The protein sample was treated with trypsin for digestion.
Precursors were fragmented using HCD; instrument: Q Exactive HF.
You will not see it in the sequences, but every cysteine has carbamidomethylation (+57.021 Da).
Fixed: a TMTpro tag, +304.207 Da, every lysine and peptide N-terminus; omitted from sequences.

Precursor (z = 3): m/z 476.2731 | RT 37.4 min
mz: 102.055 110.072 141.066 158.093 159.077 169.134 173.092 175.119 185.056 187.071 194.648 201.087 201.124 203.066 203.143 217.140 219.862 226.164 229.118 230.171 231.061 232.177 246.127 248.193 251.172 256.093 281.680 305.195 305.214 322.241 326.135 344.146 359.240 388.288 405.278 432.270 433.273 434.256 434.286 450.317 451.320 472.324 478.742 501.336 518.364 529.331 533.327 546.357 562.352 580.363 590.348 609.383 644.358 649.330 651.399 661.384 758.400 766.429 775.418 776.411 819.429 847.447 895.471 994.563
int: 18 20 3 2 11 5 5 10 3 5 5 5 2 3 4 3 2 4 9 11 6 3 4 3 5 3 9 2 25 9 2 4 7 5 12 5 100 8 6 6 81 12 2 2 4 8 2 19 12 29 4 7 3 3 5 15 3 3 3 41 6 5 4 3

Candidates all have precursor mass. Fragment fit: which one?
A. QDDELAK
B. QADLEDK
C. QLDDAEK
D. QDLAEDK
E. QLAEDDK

Best fit: C
Series b and y, matched ions: 3 for A, 3 for B, 10 for C, 5 for D and 4 for E.

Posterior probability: 0.99
Peak annotations: 451.320 is y1 +K, 226.164 is y1++, 580.363 is y2 +E, 651.399 is y3 +A, 766.429 is y4 +D, 433.273 is b1 +Q, 546.357 is b2 +L, 661.384 is b3 +D, 776.411 is b4 +D, 847.447 is b5 +A, 562.352 is y2-H2O, 281.680 is y2-H2O++, 529.331 is b2-NH3, 644.358 is b3-NH3, 758.400 is b4-H2O, 405.278 is a1, 518.364 is a2, 159.077 is internal DA-CO, 173.092 is internal AE-CO, 187.071 is internal DA, 201.087 is internal AE, 201.124 is internal LD-CO, 203.066 is internal DD-CO, 229.118 is internal LD, 231.061 is internal DD, 344.146 is internal LDD, 102.055 is immonium E, 305.214 is cleaved tag
Likely interfering peptide: EVGNDHLALR [z=3] - 175.119 is y1, 359.240 is y3, 472.324 is y4, 533.327 is b2, 590.348 is b3, 609.383 is y5, 895.471 is y8